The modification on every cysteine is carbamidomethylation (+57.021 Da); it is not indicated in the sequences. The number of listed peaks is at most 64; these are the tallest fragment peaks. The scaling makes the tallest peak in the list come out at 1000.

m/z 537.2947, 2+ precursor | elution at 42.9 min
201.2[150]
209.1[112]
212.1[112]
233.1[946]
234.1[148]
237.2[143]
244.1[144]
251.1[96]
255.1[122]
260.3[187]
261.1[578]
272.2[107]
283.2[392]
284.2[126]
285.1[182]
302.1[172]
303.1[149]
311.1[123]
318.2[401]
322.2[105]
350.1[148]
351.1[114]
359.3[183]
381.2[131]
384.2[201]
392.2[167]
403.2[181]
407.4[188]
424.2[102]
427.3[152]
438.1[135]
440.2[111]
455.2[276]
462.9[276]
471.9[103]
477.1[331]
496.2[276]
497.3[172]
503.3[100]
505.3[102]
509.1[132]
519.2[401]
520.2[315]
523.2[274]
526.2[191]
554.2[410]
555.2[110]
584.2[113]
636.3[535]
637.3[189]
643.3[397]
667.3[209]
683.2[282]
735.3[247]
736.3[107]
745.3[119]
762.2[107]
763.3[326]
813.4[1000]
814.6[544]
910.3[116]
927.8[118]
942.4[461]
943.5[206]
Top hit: MEGLFHVIK 99%
Molecular formula: C50H80N12O12S; Calculated monoisotopic mass: 1072.5739 Da; Error: +0.8 ppm; Matched intensity: 34%; Bond coverage: 7 of 8; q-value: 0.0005; Species: Bacillus subtilis; Precursor neutral mass: 1072.575 Da; Peptide ends: one end was not made by the enzyme
Labelled peaks:
* 233.1 = a2
* 260.3 = y2
* 261.1 = b2
* 318.2 = b3
* 322.2 = y5++
* 359.3 = y3
* 407.4 = y7++
* 471.9 = y8++
* 496.2 = y4
* 643.3 = y5
* 813.4 = y7
* 942.4 = y8
* 943.5 = y8 iso1

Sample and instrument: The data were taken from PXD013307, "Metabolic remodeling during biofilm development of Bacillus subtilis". Material from Bacillus subtilis subsp. subtilis NCIB 3610 = ATCC 6051 = DSM 10 was analysed. The sample: strain: NCIB 3610; material: pellicle biofilm cells; time: 32 h. Protease for the digest: trypsin. Fragmentation by HCD. Fragment m/z values are accurate only to about 0.5.